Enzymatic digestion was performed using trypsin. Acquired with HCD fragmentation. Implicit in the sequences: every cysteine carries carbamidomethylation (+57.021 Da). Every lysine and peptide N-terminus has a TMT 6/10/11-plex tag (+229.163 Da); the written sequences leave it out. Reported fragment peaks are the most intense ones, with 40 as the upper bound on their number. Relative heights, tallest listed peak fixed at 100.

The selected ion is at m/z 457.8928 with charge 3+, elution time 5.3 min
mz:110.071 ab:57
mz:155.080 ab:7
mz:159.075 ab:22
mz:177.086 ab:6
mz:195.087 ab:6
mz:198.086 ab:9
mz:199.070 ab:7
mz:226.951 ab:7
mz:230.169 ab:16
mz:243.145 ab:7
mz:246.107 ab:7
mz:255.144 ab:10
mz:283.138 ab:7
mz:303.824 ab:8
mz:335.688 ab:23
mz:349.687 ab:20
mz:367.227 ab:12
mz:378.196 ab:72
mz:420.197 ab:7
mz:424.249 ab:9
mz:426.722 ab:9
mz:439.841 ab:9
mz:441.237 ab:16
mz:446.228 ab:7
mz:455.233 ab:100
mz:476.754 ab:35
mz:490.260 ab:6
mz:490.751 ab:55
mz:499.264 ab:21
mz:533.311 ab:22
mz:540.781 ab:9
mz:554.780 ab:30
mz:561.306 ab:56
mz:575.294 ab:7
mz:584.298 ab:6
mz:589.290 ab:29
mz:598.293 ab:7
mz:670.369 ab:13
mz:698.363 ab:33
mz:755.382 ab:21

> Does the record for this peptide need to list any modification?
No, none to report.

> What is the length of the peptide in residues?
12 residues long.

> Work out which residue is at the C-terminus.
Serine, written S.

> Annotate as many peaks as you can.
177.086 -> y2 +AS, 367.227 -> b1 +H, 424.249 -> b2 +G, 561.306 -> b3 +H, 698.363 -> b4 +H, 349.687 -> b4++, 755.382 -> b5 +G, 378.196 -> b5++, 426.722 -> b6++ +P, 455.233 -> b7++ +G, 490.751 -> b8++ +A, 554.780 -> b9++ +Q, 598.293 -> b10++ +S, 159.075 -> y2-H2O, 246.107 -> y3-H2O, 446.228 -> b7-H2O++, 589.290 -> b10-H2O++, 533.311 -> a3, 670.369 -> a4, 155.080 -> int. GP, 195.087 -> int. GH, 283.138 -> int. GPGA, 110.071 -> imm(H), 230.169 -> tag ion

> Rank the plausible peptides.
  HGHHGPGAQSAS: 99%